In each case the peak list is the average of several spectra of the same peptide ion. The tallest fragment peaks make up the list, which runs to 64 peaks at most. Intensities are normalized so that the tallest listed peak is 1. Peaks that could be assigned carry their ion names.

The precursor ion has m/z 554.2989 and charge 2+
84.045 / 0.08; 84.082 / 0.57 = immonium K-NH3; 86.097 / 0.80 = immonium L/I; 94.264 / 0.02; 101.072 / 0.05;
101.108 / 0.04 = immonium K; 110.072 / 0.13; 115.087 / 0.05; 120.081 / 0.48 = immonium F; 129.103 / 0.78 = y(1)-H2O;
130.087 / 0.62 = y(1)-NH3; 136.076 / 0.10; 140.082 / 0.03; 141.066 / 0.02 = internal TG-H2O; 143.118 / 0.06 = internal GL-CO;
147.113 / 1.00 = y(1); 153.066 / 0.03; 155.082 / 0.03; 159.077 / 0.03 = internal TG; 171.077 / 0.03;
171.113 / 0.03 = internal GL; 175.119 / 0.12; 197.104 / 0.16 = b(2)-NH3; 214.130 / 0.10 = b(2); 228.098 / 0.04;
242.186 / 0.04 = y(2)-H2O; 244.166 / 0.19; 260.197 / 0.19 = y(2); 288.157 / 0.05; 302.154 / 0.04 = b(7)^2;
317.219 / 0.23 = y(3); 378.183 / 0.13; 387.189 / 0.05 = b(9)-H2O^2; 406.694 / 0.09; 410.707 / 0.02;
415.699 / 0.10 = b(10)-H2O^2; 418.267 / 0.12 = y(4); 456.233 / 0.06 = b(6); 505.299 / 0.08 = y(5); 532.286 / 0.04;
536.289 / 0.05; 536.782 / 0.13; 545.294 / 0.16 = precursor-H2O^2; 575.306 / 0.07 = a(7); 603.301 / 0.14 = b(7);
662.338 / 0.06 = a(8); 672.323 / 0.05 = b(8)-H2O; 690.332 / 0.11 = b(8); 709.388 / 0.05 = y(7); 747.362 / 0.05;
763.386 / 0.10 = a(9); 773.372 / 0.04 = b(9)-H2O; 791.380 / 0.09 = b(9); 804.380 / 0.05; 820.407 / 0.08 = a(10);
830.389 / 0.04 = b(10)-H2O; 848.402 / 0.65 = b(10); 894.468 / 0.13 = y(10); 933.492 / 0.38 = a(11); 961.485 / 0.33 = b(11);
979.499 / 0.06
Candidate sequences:
* GRGGAGFSTGLK [0.99]
Mods: none | Elemental formula: C47H78N16O15 | Calculated mass: 1106.5833 Da | Backbone bonds with an ion: 8 of 11 | Protein's organism: Escherichia coli

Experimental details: Taxon: Escherichia coli. Precursor fragmentation: HCD.